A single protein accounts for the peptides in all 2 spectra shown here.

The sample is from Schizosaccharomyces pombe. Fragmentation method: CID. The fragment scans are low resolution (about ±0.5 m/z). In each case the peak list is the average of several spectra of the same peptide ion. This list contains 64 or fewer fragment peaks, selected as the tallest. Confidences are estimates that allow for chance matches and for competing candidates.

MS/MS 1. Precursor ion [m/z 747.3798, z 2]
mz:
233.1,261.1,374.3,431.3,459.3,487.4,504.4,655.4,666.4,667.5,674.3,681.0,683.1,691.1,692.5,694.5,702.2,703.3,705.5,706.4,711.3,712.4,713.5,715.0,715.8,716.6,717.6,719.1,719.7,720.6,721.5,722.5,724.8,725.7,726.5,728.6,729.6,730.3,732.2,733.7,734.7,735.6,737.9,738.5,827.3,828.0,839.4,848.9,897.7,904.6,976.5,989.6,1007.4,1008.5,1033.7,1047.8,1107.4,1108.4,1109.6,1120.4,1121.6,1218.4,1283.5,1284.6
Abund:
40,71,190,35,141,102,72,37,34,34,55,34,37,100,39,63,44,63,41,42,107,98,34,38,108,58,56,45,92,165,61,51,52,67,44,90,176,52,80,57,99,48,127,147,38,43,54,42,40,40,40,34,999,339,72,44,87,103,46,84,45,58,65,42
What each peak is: 839.4 is y7, 1007.4 is y9 +PA, 504.4 is y9(2+), 1120.4 is y10 +I, 1283.5 is y11 +Y, 691.1 is y12(2+) +P, 374.3 is b3 +LPY, 487.4 is b4 +I, 655.4 is b6 +PA, 1218.4 is b11, 459.3 is a4, 738.5 is precursor-H2O(2+), 1008.5 is y9 isotope, 1121.6 is y10 isotope, 1284.6 is y11 isotope
Leading candidate: LPYIPASFVDDEK, 99%

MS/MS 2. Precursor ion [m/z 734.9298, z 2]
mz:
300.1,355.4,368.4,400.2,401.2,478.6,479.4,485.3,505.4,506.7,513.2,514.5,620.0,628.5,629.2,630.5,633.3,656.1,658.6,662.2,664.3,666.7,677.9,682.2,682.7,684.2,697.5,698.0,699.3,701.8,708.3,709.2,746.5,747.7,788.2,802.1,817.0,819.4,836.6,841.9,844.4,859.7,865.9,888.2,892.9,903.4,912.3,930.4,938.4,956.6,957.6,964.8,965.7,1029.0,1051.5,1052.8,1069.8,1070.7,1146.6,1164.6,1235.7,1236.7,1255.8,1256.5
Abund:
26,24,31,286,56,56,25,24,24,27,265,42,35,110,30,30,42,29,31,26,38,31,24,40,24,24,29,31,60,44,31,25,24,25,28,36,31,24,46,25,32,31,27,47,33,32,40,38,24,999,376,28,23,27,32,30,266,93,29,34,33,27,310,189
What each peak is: 505.4 is y5, 633.3 is y6 +Q, 746.5 is y7 +L, 956.6 is y9 +PL, 1069.8 is y10 +L, 1255.8 is y11 +W, 628.5 is y11(2+), 400.2 is b3 +NVW, 513.2 is b4 +L, 836.6 is b7 +PLL, 1164.6 is b10 +QSI, 1235.7 is b11 +A, 819.4 is b7-NH3, 1146.6 is b10-H2O, 485.3 is a4, 957.6 is y9 isotope, 1070.7 is y10 isotope, 1236.7 is b11 isotope
Leading candidate: NVWLPLLQSIASK, 99%

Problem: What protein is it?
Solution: Pre-rRNA-processing protein las1 (las1, O42936).

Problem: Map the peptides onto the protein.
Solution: LPYIPASFVDDEK (223-235), NVWLPLLQSIASK (275-287).

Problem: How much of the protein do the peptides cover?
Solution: Residue count: 26 covered of 470 total (6%).